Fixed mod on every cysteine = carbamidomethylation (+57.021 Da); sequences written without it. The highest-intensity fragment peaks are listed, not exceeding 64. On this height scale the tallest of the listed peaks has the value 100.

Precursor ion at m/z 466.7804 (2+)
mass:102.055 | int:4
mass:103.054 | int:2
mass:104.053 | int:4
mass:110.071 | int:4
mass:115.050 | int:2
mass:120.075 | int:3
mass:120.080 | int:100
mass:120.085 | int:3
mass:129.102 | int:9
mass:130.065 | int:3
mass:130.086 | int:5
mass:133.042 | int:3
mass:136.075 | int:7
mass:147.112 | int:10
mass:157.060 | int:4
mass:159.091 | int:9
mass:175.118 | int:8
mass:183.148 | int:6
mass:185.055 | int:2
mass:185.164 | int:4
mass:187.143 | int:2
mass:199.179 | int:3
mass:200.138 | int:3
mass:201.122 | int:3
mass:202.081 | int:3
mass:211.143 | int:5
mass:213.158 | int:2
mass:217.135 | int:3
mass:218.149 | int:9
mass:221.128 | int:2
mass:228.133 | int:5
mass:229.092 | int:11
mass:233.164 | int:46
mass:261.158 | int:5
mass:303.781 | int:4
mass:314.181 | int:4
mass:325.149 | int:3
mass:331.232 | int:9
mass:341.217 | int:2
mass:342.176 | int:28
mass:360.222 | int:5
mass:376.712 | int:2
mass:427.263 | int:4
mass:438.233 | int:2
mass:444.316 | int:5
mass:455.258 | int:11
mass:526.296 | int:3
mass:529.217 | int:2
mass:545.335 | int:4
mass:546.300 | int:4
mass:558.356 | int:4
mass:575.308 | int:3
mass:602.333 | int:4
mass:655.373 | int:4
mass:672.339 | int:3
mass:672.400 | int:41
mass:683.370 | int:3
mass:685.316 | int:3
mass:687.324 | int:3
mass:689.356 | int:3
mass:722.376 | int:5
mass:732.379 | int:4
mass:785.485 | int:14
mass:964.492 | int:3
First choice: FLNNLIAK, high
Mods: none
Calculated monoisotopic mass: 931.5491 Da
Precursor mass error: -3.1 ppm
Precursor neutral mass: 931.546 Da
Assigned peaks:
y1	147.112
y2	218.149
y3	331.232
y4	444.316
y5	558.356
y6	672.400
y7	785.485
b2	261.158
b5	602.333
y1-H2O	129.102
y1-NH3	130.086
y2-H2O	200.138
y2-NH3	201.122
y6-NH3	655.373
a2	233.164
LN internal	228.133
NN internal	229.092
NLI internal	341.217
LNN internal	342.176
LNNL internal	455.258
Imm-F	120.080

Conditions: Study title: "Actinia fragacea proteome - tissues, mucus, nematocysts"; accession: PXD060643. The sample under study is from Actinia fragacea. The protease here was trypsin. Spectra from Q Exactive HF, fragmentation method HCD.